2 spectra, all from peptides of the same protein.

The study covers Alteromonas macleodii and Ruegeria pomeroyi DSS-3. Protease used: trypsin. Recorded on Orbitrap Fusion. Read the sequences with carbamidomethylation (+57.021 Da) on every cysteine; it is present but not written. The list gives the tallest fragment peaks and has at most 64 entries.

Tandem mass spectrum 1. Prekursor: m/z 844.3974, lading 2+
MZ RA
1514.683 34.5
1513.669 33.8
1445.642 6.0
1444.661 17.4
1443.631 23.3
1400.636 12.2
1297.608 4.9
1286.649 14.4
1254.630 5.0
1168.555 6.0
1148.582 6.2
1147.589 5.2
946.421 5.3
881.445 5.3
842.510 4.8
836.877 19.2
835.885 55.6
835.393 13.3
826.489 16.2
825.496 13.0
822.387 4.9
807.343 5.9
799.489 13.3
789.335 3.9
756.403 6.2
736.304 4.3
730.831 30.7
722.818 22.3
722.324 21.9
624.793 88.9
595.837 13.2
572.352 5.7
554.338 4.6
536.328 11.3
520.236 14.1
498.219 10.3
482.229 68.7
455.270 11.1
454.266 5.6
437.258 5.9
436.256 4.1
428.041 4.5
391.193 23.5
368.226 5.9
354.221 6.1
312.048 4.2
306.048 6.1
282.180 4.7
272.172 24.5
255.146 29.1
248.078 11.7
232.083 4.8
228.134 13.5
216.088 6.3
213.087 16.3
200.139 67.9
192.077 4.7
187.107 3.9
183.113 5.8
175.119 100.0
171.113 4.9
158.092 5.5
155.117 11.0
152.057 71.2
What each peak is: y1 at 175.119; y3 at 391.193; y4 at 520.236; y6 at 736.304; y7 at 807.343; y8^2 at 482.229; y11^2 at 624.793; y13^2 at 730.831; b2 at 228.134; b8 at 881.445; b11 at 1168.555; b12 at 1297.608; b14 at 1513.669; y1-NH3 at 158.092; y7-H2O at 789.335; y8-NH3 at 946.421; y13-NH3 at 1443.631; y13-NH3^2 at 722.324; a2 at 200.139; parent-H2O^2 at 835.393; parent-NH3^2 at 835.885; VA internal at 171.113; PD internal at 213.087; PDVAD internal at 498.219; b14 iso1 at 1514.683
Proposed peptide: NIPDVADRASEETDR, probability 0.99

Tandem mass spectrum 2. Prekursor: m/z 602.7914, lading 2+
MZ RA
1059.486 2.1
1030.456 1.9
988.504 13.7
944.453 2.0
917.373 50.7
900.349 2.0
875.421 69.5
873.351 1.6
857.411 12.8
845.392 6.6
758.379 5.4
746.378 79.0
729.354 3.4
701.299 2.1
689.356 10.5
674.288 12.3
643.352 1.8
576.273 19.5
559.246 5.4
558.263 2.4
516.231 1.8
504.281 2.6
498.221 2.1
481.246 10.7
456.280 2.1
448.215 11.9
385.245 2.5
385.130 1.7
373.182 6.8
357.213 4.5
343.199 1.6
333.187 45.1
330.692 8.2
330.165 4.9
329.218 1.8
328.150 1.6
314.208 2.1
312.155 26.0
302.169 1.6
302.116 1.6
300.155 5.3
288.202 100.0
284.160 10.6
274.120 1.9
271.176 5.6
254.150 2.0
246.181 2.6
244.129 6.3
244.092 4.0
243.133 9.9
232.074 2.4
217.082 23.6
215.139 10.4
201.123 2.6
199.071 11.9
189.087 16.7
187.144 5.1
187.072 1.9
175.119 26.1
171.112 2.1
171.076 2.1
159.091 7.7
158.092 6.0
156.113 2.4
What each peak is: y1 at 175.119; y3 at 333.187; y4 at 448.215; y5 at 576.273; y6 at 689.356; y7 at 746.378; y8 at 875.421; y9 at 988.504; b2 at 217.082; b3 at 330.165; b5 at 516.231; y1-NH3 at 158.092; y5-H2O at 558.263; y5-NH3 at 559.246; y7-NH3 at 729.354; y8-H2O at 857.411; b2-H2O at 199.071; b3-H2O at 312.155; b5-H2O at 498.221; a2 at 189.087; a3 at 302.169; GL internal at 171.112; EG internal at 187.072; TI-CO internal at 187.144; TI internal at 215.139; IE internal at 243.133; QD internal at 244.092; IEG internal at 300.155
Proposed peptide: DTIEGLQDGTR, probability 0.99

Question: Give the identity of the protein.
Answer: RNA polymerase-binding transcription factor DksA (dksA, Q5LQH9, Ruegeria pomeroyi).

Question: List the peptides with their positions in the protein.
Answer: DTIEGLQDGTR (63-73), NIPDVADRASEETDR (74-88).

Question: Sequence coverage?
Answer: The peptides include 26 of the 158 residues of the protein (16%).